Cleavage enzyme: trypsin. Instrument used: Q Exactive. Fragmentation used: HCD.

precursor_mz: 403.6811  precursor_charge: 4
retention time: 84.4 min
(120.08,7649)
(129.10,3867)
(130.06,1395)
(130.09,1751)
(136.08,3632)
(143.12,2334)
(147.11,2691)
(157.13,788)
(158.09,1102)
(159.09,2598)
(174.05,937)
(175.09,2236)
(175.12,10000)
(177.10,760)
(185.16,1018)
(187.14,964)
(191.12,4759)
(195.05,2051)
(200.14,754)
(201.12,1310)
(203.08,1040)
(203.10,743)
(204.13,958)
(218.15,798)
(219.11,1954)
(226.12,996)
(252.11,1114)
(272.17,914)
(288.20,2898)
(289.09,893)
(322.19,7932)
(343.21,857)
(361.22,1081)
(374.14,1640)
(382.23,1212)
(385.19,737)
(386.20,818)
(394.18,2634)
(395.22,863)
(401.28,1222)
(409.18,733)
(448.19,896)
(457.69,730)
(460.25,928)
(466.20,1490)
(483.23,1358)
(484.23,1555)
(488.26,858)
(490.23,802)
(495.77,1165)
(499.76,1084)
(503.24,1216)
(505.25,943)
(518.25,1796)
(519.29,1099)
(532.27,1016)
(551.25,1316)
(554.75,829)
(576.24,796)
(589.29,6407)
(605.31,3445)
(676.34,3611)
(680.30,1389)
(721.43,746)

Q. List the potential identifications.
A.
1) NAHTAWNHEGGDFR | 0.99

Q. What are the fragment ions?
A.
y1: 175.12
y2: 322.19
y3 2+: 219.11
y5: 551.25
y6: 680.30
y7 2+: 409.18
y8 2+: 466.20
y8-NH3 2+: 457.69
a2: 158.09
F immonium: 120.08
W immonium: 159.09